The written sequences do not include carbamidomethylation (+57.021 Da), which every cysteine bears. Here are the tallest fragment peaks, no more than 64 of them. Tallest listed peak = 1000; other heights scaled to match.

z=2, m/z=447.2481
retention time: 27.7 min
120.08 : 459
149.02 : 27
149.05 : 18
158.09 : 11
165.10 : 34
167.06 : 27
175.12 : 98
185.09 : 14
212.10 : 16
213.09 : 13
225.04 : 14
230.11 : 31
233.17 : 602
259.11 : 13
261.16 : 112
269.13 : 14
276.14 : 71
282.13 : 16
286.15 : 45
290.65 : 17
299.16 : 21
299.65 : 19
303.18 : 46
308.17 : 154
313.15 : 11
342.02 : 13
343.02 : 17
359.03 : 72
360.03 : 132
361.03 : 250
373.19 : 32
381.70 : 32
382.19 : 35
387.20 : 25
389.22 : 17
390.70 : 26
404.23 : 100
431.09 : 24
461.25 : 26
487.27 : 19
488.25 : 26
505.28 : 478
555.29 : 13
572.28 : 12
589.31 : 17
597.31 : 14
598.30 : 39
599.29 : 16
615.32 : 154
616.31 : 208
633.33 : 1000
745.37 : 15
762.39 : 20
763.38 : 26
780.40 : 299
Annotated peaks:
175.12	y1 +R
303.18	y2 +Q
404.23	y3 +T
505.28	y4 +T
633.33	y5 +Q
780.40	y6 +F
390.70	y6^2
261.16	b2 +LF
389.22	b3 +Q
158.09	y1-NH3
286.15	y2-NH3
387.20	y3-NH3
487.27	y4-H2O
488.25	y4-NH3
615.32	y5-H2O
616.31	y5-NH3
308.17	y5-H2O^2
762.39	y6-H2O
763.38	y6-NH3
381.70	y6-H2O^2
382.19	y6-NH3^2
233.17	a2
212.10	int(QT-H2O)
230.11	int(QT)
276.14	int(FQ)
120.08	immonium F
What it could be:
- LFQTTQR: almost certain
Theoretical neutral mass: 892.4767 Da
Error: +5.6 ppm
Intensity explained: 81%
Backbone bonds with an ion: 6 of 6
Order not shown by the fragments: none

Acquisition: organism=Homo sapiens. MS/MS fragmentation: HCD.